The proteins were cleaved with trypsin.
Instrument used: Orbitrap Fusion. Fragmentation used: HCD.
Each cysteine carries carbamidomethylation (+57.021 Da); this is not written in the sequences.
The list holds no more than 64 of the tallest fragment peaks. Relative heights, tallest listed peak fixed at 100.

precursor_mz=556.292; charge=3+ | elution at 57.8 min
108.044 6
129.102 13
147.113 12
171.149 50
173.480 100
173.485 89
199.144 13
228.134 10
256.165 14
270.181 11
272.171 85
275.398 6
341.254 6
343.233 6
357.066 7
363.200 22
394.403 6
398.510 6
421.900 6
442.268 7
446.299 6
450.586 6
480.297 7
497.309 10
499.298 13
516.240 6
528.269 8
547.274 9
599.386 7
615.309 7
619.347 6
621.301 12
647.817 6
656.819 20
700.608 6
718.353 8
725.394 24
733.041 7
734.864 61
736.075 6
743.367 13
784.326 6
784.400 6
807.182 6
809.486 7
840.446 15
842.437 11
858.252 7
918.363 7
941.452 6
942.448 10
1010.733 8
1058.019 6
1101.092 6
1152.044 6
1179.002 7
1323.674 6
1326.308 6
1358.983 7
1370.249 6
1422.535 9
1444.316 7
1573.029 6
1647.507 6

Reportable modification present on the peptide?
None.

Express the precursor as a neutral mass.
By the relation M = (m/z − 1.00728) × 3, M is 1665.854 Da.

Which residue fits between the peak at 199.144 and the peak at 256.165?
They sit 57.021 apart, and that matches glycine (G) (residue mass 57.021).

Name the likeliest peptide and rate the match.
VVGVAADLSHCNTPVK (confidence 0.99)

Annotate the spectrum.
734.864: y14++, 171.149: a2, 656.819: y12++, 256.165: b3, 199.144: b2, 129.102: y1-H2O, 147.113: y1, 621.301: y11++, 228.134: GVA internal, 942.448: y8, 497.309: b6, 718.353: y6, 528.269: y9++, 343.233: y3, 647.817: y12-H2O++, 784.400: y15++

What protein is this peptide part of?
malate dehydrogenase (MDH2, P93106), residues 73 to 88.